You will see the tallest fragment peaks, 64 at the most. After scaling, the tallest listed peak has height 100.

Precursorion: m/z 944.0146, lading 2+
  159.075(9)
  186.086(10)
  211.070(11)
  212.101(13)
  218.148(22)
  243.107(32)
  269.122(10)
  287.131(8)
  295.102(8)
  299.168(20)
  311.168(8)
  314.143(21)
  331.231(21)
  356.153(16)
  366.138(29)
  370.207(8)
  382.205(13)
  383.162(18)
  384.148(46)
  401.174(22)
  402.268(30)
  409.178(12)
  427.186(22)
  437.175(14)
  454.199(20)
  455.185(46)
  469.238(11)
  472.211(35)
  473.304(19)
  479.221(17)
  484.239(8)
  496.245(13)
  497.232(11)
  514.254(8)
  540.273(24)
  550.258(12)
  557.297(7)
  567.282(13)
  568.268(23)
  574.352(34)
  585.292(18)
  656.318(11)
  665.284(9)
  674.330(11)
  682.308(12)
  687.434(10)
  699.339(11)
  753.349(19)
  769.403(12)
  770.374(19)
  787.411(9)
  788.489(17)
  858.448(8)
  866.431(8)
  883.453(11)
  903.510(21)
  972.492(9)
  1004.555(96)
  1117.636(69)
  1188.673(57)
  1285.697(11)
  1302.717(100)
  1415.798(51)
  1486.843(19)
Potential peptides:
1. ASAGNALNAITDTITAALAK	99%
Formula: C80H139N23O29
Calculated mass: 1886.0109 Da
Precursor mass error: +2.0 ppm
Intensity explained: 77%
Bonds covered: 16 of 19
Order not fixed by the main ion series: A1-S2, A3-G4, A19-K20
Fragment assignments: b2 (159.075), int. NA (186.086), b3-H2O (212.101), y2 (218.148), int. AGN (243.107), b4-H2O (269.122), b4 (287.131), int. NAL (299.168), int. AGNA (314.143), y3 (331.231), int. ALNA (370.207), b5-H2O (383.162), b5-NH3 (384.148), b5 (401.174), y4 (402.268), b6-H2O (454.199), b6-NH3 (455.185), b6 (472.211), y5 (473.304), a7 (557.297), b7-H2O (567.282), b7-NH3 (568.268), y6 (574.352), b7 (585.292), b8-NH3 (682.308), y7 (687.434), b8 (699.339), b9-NH3 (753.349), b9 (770.374), y8 (788.489), b10-NH3 (866.431), b10 (883.453), y9 (903.510), y10 (1004.555), y11 (1117.636), y12 (1188.673), y13-NH3 (1285.697), y13 (1302.717), y14 (1415.798), y15 (1486.843)

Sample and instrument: Enzymatic digestion was performed using trypsin. MS instrument: Q Exactive | fragmentation: HCD.